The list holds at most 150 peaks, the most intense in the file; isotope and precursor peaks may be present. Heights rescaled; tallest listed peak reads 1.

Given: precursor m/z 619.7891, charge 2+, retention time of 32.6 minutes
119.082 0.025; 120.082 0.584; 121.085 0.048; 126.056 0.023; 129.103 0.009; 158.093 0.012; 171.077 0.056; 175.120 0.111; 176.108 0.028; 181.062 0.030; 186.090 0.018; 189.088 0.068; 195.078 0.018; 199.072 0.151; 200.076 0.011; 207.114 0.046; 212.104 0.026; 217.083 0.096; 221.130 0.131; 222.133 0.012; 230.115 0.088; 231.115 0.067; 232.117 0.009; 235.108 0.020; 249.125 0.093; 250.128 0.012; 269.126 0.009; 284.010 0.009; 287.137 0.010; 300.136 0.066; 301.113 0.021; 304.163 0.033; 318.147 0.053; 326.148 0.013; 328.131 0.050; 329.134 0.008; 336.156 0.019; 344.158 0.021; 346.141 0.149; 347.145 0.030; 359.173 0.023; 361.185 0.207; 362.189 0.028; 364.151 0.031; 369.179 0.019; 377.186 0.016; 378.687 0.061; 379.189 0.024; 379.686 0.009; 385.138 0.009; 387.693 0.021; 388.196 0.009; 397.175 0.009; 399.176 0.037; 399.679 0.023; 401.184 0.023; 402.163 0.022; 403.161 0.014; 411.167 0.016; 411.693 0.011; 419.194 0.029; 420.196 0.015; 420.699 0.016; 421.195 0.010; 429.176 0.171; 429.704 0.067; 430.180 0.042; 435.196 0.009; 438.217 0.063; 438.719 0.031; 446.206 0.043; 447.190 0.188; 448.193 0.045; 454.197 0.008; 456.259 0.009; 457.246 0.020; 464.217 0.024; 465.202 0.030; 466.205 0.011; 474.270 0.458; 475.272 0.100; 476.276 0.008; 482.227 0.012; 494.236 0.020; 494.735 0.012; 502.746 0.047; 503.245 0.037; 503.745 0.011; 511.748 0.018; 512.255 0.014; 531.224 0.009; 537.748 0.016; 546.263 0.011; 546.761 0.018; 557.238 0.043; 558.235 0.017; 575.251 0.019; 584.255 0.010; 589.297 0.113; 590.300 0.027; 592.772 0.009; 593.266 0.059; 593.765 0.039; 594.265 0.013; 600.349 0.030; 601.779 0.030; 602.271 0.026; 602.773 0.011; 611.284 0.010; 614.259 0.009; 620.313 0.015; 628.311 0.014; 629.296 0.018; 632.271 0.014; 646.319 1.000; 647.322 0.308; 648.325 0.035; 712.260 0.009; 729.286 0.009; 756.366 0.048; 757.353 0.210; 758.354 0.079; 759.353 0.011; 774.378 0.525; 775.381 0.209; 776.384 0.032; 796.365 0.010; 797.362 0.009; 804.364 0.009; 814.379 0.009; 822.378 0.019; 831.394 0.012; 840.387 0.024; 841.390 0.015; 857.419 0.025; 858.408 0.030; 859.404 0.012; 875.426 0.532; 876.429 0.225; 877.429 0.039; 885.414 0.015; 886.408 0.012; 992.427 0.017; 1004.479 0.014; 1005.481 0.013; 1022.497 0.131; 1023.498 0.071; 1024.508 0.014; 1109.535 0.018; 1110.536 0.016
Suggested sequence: ESFTQGDLGER
Posterior probability: 0.99
Other possibilities: none close
Formula: C51H79N15O21
Share of listed intensity explained: 83%
Cleavages seen: 10 of 10
Explained peaks: 175.120 y1 | 304.163 y2 | 361.185 y3 | 474.270 y4 | 589.297 y5 | 646.319 y6 | 774.378 y7 | 387.693 y7^2 | 875.426 y8 | 438.217 y8^2 | 1022.497 y9 | 511.748 y9^2 | 1109.535 y10 | 217.083 b2 | 364.151 b3 | 465.202 b4 | 158.093 y1-NH3 | 287.137 y2-NH3 | 344.158 y3-NH3 | 456.259 y4-H2O | 457.246 y4-NH3 | 628.311 y6-H2O | 629.296 y6-NH3 | 756.366 y7-H2O | 757.353 y7-NH3 | 378.687 y7-H2O^2 | 857.419 y8-H2O | 858.408 y8-NH3 | 429.704 y8-NH3^2 | 1004.479 y9-H2O | 502.746 y9-H2O^2 | 546.263 y10-H2O^2 | 199.072 b2-H2O | 346.141 b3-H2O | 447.190 b4-H2O | 575.251 b5-H2O | 632.271 b6-H2O | 189.088 a2 | 336.156 a3 | 186.090 int QG | 207.114 int SF-CO | 212.104 int TQ-H2O | 221.130 int FT-CO | 230.115 int TQ | 231.115 int FT-H2O | 235.108 int SF | 249.125 int FT | 359.173 int FTQ-H2O | 377.186 int FTQ | 402.163 int TQGD | 464.217 int SFTQ | 120.082 Imm-F | 121.085 Imm-F M+1 | 200.076 b2-H2O M+1 | 222.133 int FT-CO M+1 | 232.117 int FT-H2O M+1 | 250.128 int FT M+1 | 347.145 b3-H2O M+1 | 362.189 y3 M+1 | 379.189 y7-H2O^2 M+1 | 388.196 y7^2 M+1 | 438.719 y8^2 M+1 | 448.193 b4-H2O M+1 | 466.205 b4 M+1 | 475.272 y4 M+1 | 476.276 y4 M+2 | 503.245 y9-H2O^2 M+1 | 503.745 y9-H2O^2 M+2 | 512.255 y9^2 M+1 | 590.300 y5 M+1 | 647.322 y6 M+1 | 648.325 y6 M+2 | 758.354 y7-NH3 M+1 | 759.353 y7-NH3 M+2 | 775.381 y7 M+1 | 776.384 y7 M+2 | 859.404 y8-NH3 M+1 | 876.429 y8 M+1 | 877.429 y8 M+2 | 1005.481 y9-H2O M+1 | 1023.498 y9 M+1 | 1024.508 y9 M+2 | 1110.536 y10 M+1

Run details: Derived from Homo sapiens. MS2 fragmentation method: HCD.